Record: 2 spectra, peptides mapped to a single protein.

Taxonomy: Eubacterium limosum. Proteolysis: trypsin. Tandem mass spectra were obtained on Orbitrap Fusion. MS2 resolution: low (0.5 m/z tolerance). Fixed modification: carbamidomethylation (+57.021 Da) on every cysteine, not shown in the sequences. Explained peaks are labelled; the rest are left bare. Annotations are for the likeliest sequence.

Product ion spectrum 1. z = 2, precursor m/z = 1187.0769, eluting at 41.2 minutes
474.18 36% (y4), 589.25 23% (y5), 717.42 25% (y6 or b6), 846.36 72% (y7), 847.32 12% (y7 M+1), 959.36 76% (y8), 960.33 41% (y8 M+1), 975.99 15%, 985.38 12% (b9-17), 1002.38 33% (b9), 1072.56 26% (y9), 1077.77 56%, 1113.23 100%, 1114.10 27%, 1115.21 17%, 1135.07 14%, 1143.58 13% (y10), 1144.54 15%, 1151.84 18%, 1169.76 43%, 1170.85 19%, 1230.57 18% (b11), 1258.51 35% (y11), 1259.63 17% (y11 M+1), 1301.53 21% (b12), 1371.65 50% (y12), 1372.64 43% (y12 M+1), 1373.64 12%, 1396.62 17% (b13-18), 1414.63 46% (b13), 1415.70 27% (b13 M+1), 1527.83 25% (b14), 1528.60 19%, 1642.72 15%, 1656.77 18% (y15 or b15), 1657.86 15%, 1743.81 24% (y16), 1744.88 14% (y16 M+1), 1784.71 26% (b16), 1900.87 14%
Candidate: ICDQISDAVLDAIIEQDPMAR [99%]

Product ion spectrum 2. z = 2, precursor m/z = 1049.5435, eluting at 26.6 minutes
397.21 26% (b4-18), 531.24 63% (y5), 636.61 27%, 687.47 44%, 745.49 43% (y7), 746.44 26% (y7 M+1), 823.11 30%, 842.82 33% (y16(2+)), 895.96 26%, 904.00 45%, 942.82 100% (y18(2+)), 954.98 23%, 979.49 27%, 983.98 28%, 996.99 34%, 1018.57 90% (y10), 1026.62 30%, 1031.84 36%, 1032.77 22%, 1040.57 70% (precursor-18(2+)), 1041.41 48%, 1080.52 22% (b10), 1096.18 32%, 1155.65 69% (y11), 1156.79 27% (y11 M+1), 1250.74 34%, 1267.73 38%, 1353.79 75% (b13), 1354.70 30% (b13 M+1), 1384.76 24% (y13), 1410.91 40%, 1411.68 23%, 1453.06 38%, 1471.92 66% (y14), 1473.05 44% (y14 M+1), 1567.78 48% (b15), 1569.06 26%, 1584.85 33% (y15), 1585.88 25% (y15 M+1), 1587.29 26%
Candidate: VDTVVISTQHSADVDAATIR [99%]

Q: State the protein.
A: S-adenosylmethionine synthase (metK, A0AAC9QVN8).

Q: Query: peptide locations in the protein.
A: ICDQISDAVLDAIIEQDPMAR (19-39), VDTVVISTQHSADVDAATIR (191-210).

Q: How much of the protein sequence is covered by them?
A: The peptides cover 41 of the 393 residues, i.e. 10%.